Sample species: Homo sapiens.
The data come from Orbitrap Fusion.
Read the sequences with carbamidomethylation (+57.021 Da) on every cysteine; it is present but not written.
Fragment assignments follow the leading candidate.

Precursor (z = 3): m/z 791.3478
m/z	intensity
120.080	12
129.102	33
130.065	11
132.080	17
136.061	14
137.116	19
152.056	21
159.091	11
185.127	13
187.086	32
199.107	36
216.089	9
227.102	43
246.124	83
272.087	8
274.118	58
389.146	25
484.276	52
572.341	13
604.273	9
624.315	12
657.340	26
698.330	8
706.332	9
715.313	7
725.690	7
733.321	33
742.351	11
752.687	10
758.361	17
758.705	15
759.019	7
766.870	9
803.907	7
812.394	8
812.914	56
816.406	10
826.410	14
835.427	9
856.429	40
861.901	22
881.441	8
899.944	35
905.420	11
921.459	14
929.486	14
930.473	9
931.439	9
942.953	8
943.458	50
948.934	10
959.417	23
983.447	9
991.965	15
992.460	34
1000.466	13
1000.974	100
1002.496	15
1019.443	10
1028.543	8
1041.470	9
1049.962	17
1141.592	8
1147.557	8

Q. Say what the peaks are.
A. 1000.974 (y19-H3PO4²⁺), 246.124 (a2), 274.118 (b2), 812.914 (y15-H3PO4²⁺), 484.276 (y4), 943.458 (y18-H3PO4²⁺), 227.102 (internal PE), 856.429 (y16-H3PO4²⁺), 199.107 (internal PT), 899.944 (y17-H3PO4²⁺), 657.340 (y12-H3PO4²⁺), 389.146 (b3), 861.901 (y15²⁺), 1049.962 (y19²⁺), 921.459 (y9-H3PO4), 185.127 (y1), 905.420 (y16²⁺), 159.091 (imm(W)), 948.934 (y17²⁺), 1019.443 (y9), 983.447 (y18-H2O²⁺), 706.332 (y12²⁺), 1147.557 (y11-H3PO4)

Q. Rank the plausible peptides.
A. SWDSSSPVDR[Label:13C(6)15N(4)]PEPEAAS[Phospho]PTTR[Label:13C(6)15N(4)] (confidence 99%)

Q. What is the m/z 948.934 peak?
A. For m/z 948.934, the assignment is y17²⁺: the last 17 residues (SSPVDRPEPEAASPTTR), charge 2+.

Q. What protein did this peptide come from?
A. Zinc finger C3HC-type protein 1 (ZC3HC1, Q86WB0), residues 354 to 374.

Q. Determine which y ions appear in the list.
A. y1, y4, y9, y12, y15, y16, y17 and y19.

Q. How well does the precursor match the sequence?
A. The expected m/z is 791.3484, making the error -0.7 ppm.